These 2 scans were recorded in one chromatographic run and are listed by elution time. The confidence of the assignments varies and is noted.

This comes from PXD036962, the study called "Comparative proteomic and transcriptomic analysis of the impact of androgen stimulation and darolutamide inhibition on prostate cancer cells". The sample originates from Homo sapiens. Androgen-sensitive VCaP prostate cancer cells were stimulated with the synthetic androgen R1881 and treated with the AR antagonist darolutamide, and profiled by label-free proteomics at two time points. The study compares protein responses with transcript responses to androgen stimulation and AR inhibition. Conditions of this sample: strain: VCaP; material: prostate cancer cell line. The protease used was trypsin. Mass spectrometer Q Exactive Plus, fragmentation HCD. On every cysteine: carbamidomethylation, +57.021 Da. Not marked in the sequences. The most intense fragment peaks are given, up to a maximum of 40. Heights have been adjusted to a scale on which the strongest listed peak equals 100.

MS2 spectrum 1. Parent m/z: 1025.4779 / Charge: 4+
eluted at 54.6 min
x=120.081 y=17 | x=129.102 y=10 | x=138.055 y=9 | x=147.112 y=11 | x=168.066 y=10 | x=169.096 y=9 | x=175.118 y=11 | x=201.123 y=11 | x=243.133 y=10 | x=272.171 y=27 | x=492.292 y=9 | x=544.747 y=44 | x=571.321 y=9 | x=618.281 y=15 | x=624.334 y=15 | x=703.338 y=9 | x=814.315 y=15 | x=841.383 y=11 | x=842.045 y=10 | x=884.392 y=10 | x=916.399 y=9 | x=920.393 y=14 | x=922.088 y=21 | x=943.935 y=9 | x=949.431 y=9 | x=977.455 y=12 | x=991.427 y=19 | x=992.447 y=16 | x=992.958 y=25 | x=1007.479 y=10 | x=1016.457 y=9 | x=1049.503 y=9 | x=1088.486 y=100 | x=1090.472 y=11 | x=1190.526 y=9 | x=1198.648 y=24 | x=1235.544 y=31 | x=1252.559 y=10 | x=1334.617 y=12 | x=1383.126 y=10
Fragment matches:
y10 1088.486
y10²⁺ 544.747
y11 1235.544
y34⁴⁺ 992.958
b23³⁺ 922.088
y9 991.427
F immonium 120.081
y11²⁺ 618.281
y8 920.393
y12 1334.617
y1 147.112
b21³⁺ 841.383
internal-TV 201.123
y1-H2O 129.102
b2 243.133
b21-H2O²⁺ 1252.559
b16-H2O²⁺ 943.935
internal-PA 169.096
Suggested sequence: EILHNTEKEQHTEDTVKDCVDIEVFPAGENTEDQK via the M+1 peak, tentative, 45%; EILHN[+0.9840]TEKEQHTEDTVKDCVDIEVFPAGENTEDQK, speculative, 10%; another sequence or form, tentative, 45%

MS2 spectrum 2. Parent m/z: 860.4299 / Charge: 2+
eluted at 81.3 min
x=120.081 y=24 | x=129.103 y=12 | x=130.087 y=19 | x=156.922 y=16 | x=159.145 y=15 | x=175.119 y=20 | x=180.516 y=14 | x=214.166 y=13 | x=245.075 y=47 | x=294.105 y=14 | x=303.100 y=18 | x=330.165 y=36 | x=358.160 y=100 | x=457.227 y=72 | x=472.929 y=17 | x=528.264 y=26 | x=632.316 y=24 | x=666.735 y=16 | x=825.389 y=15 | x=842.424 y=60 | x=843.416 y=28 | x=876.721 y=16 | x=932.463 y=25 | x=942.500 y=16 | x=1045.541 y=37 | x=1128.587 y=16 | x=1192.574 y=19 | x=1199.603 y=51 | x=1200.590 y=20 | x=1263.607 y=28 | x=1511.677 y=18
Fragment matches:
b3 358.160
b4 457.227
b2 245.075
y8 1045.541
a3 330.165
y10 1263.607
b5 528.264
y7 932.463
y10²⁺ 632.316
y1-NH3 130.087
y9 1192.574
y9-CH4SO 1128.587
y1-H2O 129.103
Suggested sequence: [+27.9949]-SELVAM[+15.9949]LEEEELRK, tentative, 40%; another sequence or form, tentative, 60%